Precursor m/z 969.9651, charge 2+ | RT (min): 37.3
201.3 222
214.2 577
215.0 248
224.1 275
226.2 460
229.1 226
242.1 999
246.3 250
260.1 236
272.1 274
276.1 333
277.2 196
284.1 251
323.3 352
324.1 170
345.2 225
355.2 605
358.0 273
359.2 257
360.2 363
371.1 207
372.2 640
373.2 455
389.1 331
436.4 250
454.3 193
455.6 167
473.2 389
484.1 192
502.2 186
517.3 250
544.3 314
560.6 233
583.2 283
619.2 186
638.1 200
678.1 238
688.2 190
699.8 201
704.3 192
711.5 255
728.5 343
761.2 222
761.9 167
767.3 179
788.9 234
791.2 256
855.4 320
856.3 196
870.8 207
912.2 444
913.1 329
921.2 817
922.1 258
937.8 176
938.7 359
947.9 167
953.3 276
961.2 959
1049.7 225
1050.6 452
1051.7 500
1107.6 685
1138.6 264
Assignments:
- y2 +AR, 246.3
- y5 +GGI, 473.2
- y6 +A, 544.3
- y7 +C(+57.02), 704.3
- y8 +G, 761.2
- y9 +C(+57.02), 921.2
- y11 +SV, 1107.6
- b3 +GTT, 260.1
- b6 +LVM(+15.99), 619.2
- y2-NH3, 229.1
- b3-H2O, 242.1
- b4-H2O, 355.2
- b5-H2O, 454.3
- a4, 345.2
- precursor-H2O++, 961.2
- y9 M+1, 922.1
Rank 1: GTTLVM(+15.99)VNSVC(+57.02)GC(+57.02)AGGIAR (prob. 99%)
Mods: oxidation on M6, carbamidomethylation on C11 and carbamidomethylation on C13
Calculated mass: 1937.9121 Da
Bonds covered: 9 of 18
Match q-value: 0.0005
Precursor neutral mass: 1937.916 Da
Residues the ladder does not order: G1-T3, L4-M6, V7-N8, S9-V10, G15-I17, A18-R19

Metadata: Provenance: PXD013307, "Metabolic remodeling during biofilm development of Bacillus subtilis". The biological source of the sample is Bacillus subtilis subsp. subtilis NCIB 3610 = ATCC 6051 = DSM 10. The sample: strain: NCIB 3610; material: pellicle biofilm cells; time: 32 h. Protein digestion was performed with trypsin. Fragmentation method: HCD. Fragment tolerance: 0.5 m/z.